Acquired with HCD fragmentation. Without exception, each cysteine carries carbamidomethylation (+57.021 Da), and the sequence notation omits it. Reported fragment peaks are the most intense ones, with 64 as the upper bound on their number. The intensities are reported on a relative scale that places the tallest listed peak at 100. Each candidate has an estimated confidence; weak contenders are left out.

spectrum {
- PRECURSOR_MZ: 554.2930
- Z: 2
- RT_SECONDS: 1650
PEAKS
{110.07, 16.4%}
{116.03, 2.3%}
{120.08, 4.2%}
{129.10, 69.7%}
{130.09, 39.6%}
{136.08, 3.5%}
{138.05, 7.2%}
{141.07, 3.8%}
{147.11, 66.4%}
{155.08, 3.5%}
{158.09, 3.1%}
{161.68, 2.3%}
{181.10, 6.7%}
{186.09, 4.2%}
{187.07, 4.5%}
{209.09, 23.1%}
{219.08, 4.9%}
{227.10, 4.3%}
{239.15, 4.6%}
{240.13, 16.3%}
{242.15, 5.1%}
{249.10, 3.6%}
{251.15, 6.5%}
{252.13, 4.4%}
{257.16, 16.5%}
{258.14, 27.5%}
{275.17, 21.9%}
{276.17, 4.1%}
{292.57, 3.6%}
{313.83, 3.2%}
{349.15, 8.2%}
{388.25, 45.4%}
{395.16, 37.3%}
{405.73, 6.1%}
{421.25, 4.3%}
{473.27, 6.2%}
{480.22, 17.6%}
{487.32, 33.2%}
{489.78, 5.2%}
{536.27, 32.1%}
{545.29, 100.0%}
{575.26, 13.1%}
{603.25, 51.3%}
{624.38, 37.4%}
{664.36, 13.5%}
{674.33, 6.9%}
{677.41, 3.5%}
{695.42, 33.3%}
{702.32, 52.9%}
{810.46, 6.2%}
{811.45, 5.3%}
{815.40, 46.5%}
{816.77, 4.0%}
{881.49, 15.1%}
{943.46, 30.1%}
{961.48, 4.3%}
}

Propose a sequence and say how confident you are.
EPADAHVLQK, 99%

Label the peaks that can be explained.
imm H at 110.07, y(1)-18 at 129.10, y(1)-17 at 130.09, y(1) at 147.11, int. AD at 187.07, b(2)-18 at 209.09, b(2) at 227.10, int. LQ at 242.15, y(2)-18 at 257.16, y(2)-17 at 258.14, y(2) at 275.17, y(3) at 388.25, b(4)-18 at 395.16, y(7)(2+) at 405.73, y(4) at 487.32, y(9)(2+) at 489.78, precursor-18(2+) at 545.29, b(6)-18 at 603.25, y(5) at 624.38, y(6) at 695.42, b(7)-18 at 702.32, y(7) at 810.46, b(8)-18 at 815.40, y(8) at 881.49, b(9)-18 at 943.46, b(9) at 961.48

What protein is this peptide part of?
N-alpha-acetyltransferase 50 (NAA50, Q9GZZ1), residues 143 to 152.

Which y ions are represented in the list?
y1, y2, y3, y4, y5, y6, y7, y8 and y9.

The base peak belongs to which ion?
m/z 545.29: precursor-18(2+), the whole peptide after loss of water.

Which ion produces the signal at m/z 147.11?
The m/z 147.11 peak is y(1), meaning the last residue (K), charge 1+.